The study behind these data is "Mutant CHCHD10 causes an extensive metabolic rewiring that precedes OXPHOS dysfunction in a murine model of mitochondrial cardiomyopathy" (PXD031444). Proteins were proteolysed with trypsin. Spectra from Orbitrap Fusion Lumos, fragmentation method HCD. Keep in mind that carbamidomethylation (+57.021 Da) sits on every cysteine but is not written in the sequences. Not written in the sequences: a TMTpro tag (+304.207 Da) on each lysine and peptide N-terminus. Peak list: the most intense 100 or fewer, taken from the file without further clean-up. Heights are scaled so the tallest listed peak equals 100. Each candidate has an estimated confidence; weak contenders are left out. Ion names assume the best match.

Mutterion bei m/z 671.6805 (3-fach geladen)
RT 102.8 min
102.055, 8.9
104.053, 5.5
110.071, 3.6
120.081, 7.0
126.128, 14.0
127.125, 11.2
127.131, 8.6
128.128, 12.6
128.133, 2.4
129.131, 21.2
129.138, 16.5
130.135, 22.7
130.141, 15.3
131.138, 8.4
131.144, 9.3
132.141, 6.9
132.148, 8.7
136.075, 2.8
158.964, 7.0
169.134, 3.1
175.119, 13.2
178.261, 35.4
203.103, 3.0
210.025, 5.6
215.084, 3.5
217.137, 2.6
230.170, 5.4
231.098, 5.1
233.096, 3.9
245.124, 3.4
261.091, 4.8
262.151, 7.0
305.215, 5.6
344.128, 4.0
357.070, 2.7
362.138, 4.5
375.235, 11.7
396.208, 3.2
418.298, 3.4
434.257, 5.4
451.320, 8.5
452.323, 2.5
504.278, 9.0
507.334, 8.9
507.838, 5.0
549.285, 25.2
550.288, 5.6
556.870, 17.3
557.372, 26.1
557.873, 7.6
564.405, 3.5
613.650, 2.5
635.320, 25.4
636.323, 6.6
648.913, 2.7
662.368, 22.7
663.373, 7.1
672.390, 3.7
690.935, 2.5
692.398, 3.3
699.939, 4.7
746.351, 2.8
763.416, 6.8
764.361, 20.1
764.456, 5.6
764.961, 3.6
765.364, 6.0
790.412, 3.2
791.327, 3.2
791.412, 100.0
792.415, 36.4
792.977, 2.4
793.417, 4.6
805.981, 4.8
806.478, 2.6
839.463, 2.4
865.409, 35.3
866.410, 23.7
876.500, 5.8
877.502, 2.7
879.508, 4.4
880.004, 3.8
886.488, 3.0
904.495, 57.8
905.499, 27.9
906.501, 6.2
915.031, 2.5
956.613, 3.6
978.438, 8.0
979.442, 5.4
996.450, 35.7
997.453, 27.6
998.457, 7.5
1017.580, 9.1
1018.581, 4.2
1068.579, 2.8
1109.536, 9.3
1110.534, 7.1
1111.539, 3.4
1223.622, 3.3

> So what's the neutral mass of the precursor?
A neutral mass of 2012.020 Da follows from (m/z − 1.00728) × 3.

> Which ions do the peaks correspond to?
175.12 (y1), 262.15 (y2), 375.24 (y3), 504.28 (y4), 635.32 (y5), 764.36 (y6), 865.41 (y7), 996.45 (y8), 1109.54 (y9), 434.26 (b1), 549.29 (b2), 662.37 (b3), 791.41 (b4), 904.50 (b5), 1017.58 (b6), 245.12 (y2-NH3), 746.35 (y6-H2O), 978.44 (y8-H2O), 886.49 (b5-H2O), 763.42 (a4), 876.50 (a5), 203.10 (int TE-CO), 215.08 (int MT-H2O), 231.10 (int TE), 233.10 (int MT), 261.09 (int EM), 344.13 (int MTE-H2O), 362.14 (int MTE), 102.06 (immonium E), 104.05 (immonium M), 305.22 (tag ion), 126.13 (reporter), 127.13 (reporter), 127.13 (reporter), 128.13 (reporter), 128.13 (reporter), 129.13 (reporter), 129.14 (reporter), 130.14 (reporter), 130.14 (reporter), 131.14 (reporter), 131.14 (reporter), 132.14 (reporter), 132.15 (reporter), 550.29 (b2 isotope), 636.32 (y5 isotope), 663.37 (b3 isotope), 765.36 (y6 isotope), 792.42 (b4 isotope), 793.42 (b4 2nd isotope), 866.41 (y7 isotope), 877.50 (a5 isotope), 905.50 (b5 isotope), 906.50 (b5 2nd isotope), 979.44 (y8-H2O isotope), 997.45 (y8 isotope), 998.46 (y8 2nd isotope), 1018.58 (b6 isotope), 1110.53 (y9 isotope), 1111.54 (y9 2nd isotope)

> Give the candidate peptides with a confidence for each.
EDLELIMTEMEISR
Reliability: 0.99
Also possible: -

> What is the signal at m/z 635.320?
At m/z 635.320 the ion is y5, which denotes the last 5 residues (MEISR), charge 1+.